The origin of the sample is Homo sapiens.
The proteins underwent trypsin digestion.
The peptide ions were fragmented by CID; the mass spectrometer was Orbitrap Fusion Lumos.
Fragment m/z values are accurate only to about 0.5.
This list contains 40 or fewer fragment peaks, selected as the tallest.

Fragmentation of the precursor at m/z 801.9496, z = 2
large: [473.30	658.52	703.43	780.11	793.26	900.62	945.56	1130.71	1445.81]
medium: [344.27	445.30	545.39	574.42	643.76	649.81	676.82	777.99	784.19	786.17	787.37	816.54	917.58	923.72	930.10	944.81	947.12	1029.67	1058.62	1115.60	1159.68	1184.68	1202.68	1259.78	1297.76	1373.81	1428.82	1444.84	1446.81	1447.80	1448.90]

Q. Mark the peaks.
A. b1 (344.27) | a2 (445.30) | b2 (473.30) | y5 (545.39) | b3 (574.42) | y6 (658.52) | b4 (703.43) | parent-18^2+ (793.26) | b5 (816.54) | y8 (900.62) | a6 (917.58) | b6 (945.56) | y9 (1029.67) | b7 (1058.62) | b8 (1115.60) | y10 (1130.71) | b9-18 (1184.68) | b9 (1202.68) | y11 (1259.78) | b10-18 (1297.76) | b11 (1428.82)

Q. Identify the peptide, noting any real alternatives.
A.
1. (+229.16)-NETEIELGSLLR	99%

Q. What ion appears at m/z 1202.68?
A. m/z 1202.68: b9, the first 9 residues (NETEIELGS), charge 1+.

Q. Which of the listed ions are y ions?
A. y5, y6, y8, y9, y10 and y11.

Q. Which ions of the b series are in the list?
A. b1, b2, b3, b4, b5, b6, b7, b8, b9 and b11.

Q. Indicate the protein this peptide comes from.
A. Serine/threonine-protein kinase ATR (ATR, Q13535), residues 1058 to 1069.